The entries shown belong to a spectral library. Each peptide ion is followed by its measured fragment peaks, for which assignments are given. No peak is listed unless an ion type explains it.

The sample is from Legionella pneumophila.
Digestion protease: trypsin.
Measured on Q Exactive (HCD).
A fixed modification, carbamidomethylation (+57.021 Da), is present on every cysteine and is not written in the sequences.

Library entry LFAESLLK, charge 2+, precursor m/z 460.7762
102.055 3 imm E
120.081 100 imm F
129.102 10 y1-H2O
130.086 5 y1-NH3
147.113 11 y1
173.128 3 internal SL-CO
191.118 3 internal FA-CO
201.087 4 internal AE
201.123 5 internal SL
219.113 4 internal FA
233.165 69 a2
242.186 2 y2-H2O
260.197 15 y2
261.160 17 b2
270.108 4 internal AES-H2O
288.119 6 internal AES
296.197 1 internal SLL-H2O
312.155 2 internal ESL-H2O
314.207 2 internal SLL
330.165 2 internal ESL
332.197 2 b3
348.155 2 internal FAE
373.281 4 y3
401.203 9 internal AESL
520.276 2 a5
530.262 2 b5-H2O
548.270 3 b5
571.345 2 y5-H2O
589.355 10 y5
642.382 2 y6-H2O
660.393 79 y6
661.357 1 b6
807.461 34 y7
Conf.: very high

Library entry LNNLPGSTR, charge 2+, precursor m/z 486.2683
157.108 1 y1-H2O
158.092 1 y1-NH3
175.119 7 y1
200.139 8 a2
211.108 6 b2-NH3
228.134 30 b2
229.093 8 internal NN
259.140 2 y5++
314.182 2 a3
324.166 3 b3-H2O
325.150 8 b3-NH3
342.177 28 b3
420.220 6 y4
427.266 5 a4
438.235 1 b4-NH3
455.261 2 b4
499.262 2 y5-H2O
500.246 5 y5-NH3
517.273 100 y5
630.357 10 y6
727.373 2 y7-NH3
744.400 22 y7
841.416 3 y8-NH3
858.443 6 y8
Conf.: very high

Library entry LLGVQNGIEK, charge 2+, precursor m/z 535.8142
101.071 21 imm Q
102.055 2 imm E
129.102 18 y1-H2O
130.086 4 y1-NH3
147.113 6 y1
157.097 2 internal GV
171.113 3 internal LG
199.180 99 a2
227.175 38 b2
258.145 3 y2-H2O
276.155 4 y2
284.197 13 b3
285.156 4 internal GVQ
344.684 2 y6++
389.239 2 y3
413.214 2 internal QNGI
446.261 7 y4
479.272 3 y9++
560.304 12 y5
670.352 4 y6-H2O
671.335 11 y6-NH3
688.362 18 y6
787.431 8 y7
826.439 3 y8-H2O
827.426 6 y8-NH3
844.452 100 y8
957.536 11 y9
Conf.: very high

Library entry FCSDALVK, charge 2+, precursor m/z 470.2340
120.081 100 imm F
129.102 7 y1-H2O
130.086 6 y1-NH3
133.043 2 imm C(cam)
147.113 13 y1
175.071 3 internal SD-CO
185.129 1 internal AL
203.066 1 internal SD
228.171 2 y2-H2O
246.181 9 y2
274.103 9 internal SDA
280.111 5 a2
300.155 2 internal DAL
308.106 8 b2
359.265 3 y3
363.096 3 internal CSD
387.187 12 internal SDAL
396.699 4 y7++
430.302 8 y4
434.134 5 internal CSDA
545.329 4 y5
581.201 1 b5
614.350 2 y6-H2O
632.361 41 y6
774.381 1 y7-H2O
775.365 1 y7-NH3
792.392 25 y7
Conf.: very high

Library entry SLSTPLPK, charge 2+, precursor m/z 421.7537
129.103 5 y1-H2O
130.087 2 y1-NH3
147.113 4 y1
171.077 2 internal ST-H2O
173.129 100 a2
183.113 1 b2-H2O
183.150 3 internal PL-CO
189.087 2 internal ST
201.124 18 b2
211.144 3 internal PL
226.156 4 y2-H2O
244.166 34 y2
268.130 5 internal STP-H2O
286.140 3 internal STP
357.250 1 y3
371.193 1 b4-H2O
399.224 3 internal LSTP
454.303 15 y4
555.351 4 y5
624.373 4 y6-H2O
642.384 37 y6
Conf.: very high

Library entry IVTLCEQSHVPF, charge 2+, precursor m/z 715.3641
101.072 4 imm Q
110.072 9 imm H
120.081 11 imm F
133.043 10 imm C(cam)
166.087 3 y1
185.165 84 a2
213.160 53 b2
263.139 100 y2
296.197 17 b3-H2O
314.208 24 b3
324.167 8 internal SHV
362.208 3 y3
409.282 5 b4-H2O
452.227 6 internal QSHV
525.757 3 b9-H2O++
1003.432 11 y8
1050.506 7 b9-H2O
1068.517 12 b9
1116.517 4 y9
1167.586 9 b10
1217.566 9 y10
Conf.: very high